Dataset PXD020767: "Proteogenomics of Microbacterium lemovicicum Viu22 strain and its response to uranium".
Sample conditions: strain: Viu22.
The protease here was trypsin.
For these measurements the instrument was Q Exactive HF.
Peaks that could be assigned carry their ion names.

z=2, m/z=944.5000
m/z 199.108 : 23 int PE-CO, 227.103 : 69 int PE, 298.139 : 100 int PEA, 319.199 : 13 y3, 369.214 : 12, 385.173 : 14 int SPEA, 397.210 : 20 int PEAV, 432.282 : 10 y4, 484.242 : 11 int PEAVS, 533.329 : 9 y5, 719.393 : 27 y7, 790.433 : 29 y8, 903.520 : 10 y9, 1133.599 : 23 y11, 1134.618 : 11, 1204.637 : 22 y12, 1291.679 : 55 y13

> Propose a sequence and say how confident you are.
  LSPEAVSATELAGETITAK: 99%

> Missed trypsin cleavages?
None were missed.